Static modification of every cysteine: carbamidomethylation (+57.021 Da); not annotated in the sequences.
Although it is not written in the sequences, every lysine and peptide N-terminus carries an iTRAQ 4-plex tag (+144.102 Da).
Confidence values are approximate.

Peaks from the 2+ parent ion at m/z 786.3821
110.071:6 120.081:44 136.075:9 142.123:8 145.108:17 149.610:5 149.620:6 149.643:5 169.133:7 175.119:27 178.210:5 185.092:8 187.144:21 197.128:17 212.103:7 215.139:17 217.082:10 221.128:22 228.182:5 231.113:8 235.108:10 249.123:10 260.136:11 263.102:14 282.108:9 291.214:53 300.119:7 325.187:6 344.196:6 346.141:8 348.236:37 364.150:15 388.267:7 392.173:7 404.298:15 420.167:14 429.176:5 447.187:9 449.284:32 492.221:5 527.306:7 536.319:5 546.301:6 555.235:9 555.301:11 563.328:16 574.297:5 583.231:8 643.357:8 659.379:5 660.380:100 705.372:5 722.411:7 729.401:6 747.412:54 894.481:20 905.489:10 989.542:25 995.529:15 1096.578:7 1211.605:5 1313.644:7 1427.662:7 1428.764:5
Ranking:
1. DCYPVQETFIR	0.95
Formula: C67[13C]3H106N17[15N]O21S
Error: -4.8 ppm
Share of listed intensity explained: 20%
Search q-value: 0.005
Protein: Mammalian ependymin-related protein 1 (Epdr1, Q99M71)
Residues: 171-181
Taxon: Mus musculus
Residues whose order the peaks leave open: P4-E7, T8-I10
Fragment annotation:
mz,ion
120.081,immonium F
136.075,immonium Y
145.108,cleaved tag
175.119,y1
260.136,b1
392.173,a2
420.167,b2
536.319,y4
555.235,a3
583.231,b3
989.542,y8

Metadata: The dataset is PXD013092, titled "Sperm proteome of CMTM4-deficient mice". The sample was taken from Mus musculus. Pooled sperm proteins reduced with DTT, alkylated with iodoacetamide, trypsin digested overnight, iTRAQ labelled; analysed on a Q Exactive. Recorded for this sample: material: sperm; itraq mix: Cmtm4 knockout and wild type. Digestion enzyme: trypsin. Tandem mass spectra were obtained on Q Exactive.